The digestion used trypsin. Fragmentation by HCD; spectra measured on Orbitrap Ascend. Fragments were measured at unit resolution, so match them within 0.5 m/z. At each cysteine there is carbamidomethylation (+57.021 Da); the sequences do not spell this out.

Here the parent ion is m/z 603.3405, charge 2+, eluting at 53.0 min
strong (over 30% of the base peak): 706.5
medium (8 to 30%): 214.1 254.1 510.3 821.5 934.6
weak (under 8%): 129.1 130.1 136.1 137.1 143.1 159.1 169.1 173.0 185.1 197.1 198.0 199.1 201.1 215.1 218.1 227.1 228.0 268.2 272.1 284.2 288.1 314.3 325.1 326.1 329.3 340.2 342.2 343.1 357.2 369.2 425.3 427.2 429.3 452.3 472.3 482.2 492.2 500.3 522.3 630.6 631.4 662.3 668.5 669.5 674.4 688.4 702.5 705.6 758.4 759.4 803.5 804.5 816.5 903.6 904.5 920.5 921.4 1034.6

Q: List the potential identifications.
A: ASLLDPVPEVR(+10.01) 99%

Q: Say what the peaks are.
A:
185.1 → y1 +R(+10.01)
284.2 → y2 +V
510.3 → y4 +PE
706.5 → y6 +PV
821.5 → y7 +D
934.6 → y8 +L
159.1 → b2 +AS
272.1 → b3 +L
500.3 → b5 +LD
688.4 → y6-H2O
803.5 → y7-H2O
254.1 → b3-H2O
482.2 → b5-H2O
357.2 → a4
472.3 → a5

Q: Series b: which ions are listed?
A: b2, b3 and b5.

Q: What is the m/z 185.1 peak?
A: What appears at m/z 185.1 is y1, namely the last residue (R), charge 1+.

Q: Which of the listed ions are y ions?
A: y1, y2, y4, y6, y7 and y8.

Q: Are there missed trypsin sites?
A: None were missed.